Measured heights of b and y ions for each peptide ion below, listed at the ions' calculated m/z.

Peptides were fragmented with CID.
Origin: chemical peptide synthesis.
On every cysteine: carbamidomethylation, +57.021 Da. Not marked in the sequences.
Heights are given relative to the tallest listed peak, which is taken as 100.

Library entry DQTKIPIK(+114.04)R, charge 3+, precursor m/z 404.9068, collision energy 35
<peaks>
175.119;3.0 (y1+)
209.132;2.0 (y2++)
244.093;17.0 (b2+)
293.663;3.0 (b5++)
314.200;92.0 (y4++)
342.190;13.0 (b6++)
345.140;5.0 (b3+)
370.742;5.0 (y5++)
398.732;77.0 (b7++)
417.257;32.0 (y2+)
434.790;8.0 (y6++)
473.235;12.0 (b4+)
485.314;100.0 (y7++)
519.801;3.0 (b8++)
530.341;8.0 (y3+)
549.343;27.0 (y8++)
586.320;20.0 (b5+)
627.394;22.0 (y4+)
740.478;2.0 (y5+)
</peaks>

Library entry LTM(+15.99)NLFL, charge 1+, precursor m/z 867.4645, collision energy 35
<peaks>
392.254;1.0 (y3+)
476.217;7.0 (b4+)
506.297;2.0 (y4+)
589.301;46.0 (b5+)
653.333;4.0 (y5+)
736.370;100.0 (b6+)
754.380;6.0 (y6+)
</peaks>

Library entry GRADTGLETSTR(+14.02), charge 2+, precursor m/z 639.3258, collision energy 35
<peaks>
189.135;3.0 (y1+)
214.130;3.0 (b2+)
285.167;3.0 (b3+)
290.182;2.0 (y2+)
336.177;3.0 (b7++)
360.698;3.0 (y6++)
400.194;47.0 (b4+)
400.698;5.0 (b8++)
451.222;3.0 (b9++)
478.262;30.0 (y4+)
494.738;2.0 (b10++)
497.246;4.0 (y9++)
501.242;5.0 (b5+)
545.262;5.0 (b11++)
558.263;10.0 (b6+)
607.305;100.0 (y5+)
671.347;4.0 (b7+)
720.389;6.0 (y6+)
777.410;14.0 (y7+)
800.390;28.0 (b8+)
878.458;71.0 (y8+)
901.437;4.0 (b9+)
988.469;5.0 (b10+)
993.485;10.0 (y9+)
1064.522;10.0 (y10+)
1089.517;11.0 (b11+)
</peaks>

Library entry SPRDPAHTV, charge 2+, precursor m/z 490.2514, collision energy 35
<peaks>
219.134;8.0 (y2+)
341.193;1.0 (b3+)
356.193;5.0 (y3+)
381.188;46.0 (b7++)
427.230;1.0 (y4+)
431.712;100.0 (b8++)
446.735;3.0 (y8++)
456.220;90.0 (b4+)
524.283;48.0 (y5+)
553.273;2.0 (b5+)
624.310;15.0 (b6+)
639.310;1.0 (y6+)
761.369;17.0 (b7+)
</peaks>

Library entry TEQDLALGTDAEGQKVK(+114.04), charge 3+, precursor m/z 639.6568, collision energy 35
<peaks>
231.098;18.0 (b2+)
244.663;2.0 (y3++)
261.156;20.0 (y1+)
308.692;1.0 (y4++)
337.203;3.0 (y5++)
359.156;7.0 (b3+)
360.224;14.0 (y2+)
401.725;6.0 (y6++)
437.243;16.0 (y7++)
474.183;18.0 (b4+)
488.319;17.0 (y3+)
494.757;27.0 (y8++)
545.280;46.0 (y9++)
573.791;81.0 (y10++)
587.267;27.0 (b5+)
616.378;21.0 (y4+)
630.333;95.0 (y11++)
658.304;24.0 (b6+)
665.852;44.0 (y12++)
673.399;44.0 (y5+)
722.394;20.0 (y13++)
771.388;34.0 (b7+)
779.907;46.0 (y14++)
802.442;29.0 (y6+)
828.410;36.0 (b8+)
843.936;100.0 (y15++)
873.479;10.0 (y7+)
908.458;11.0 (y16++)
929.457;7.0 (b9+)
988.506;12.0 (y8+)
1044.484;4.0 (b10+)
1089.553;4.0 (y9+)
1115.521;3.0 (b11+)
1146.575;3.0 (y10+)
1259.659;2.0 (y11+)
1429.644;2.0 (b14+)
</peaks>

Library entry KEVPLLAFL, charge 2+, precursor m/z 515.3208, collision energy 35
<peaks>
258.145;1.0 (b2+)
279.170;54.0 (y2+)
350.207;17.0 (y3+)
357.213;44.0 (b3+)
376.239;18.0 (b7++)
449.773;78.0 (b8++)
463.292;6.0 (y4+)
567.350;8.0 (b5+)
673.428;45.0 (y6+)
680.434;36.0 (b6+)
751.471;100.0 (b7+)
772.497;1.0 (y7+)
898.540;30.0 (b8+)
</peaks>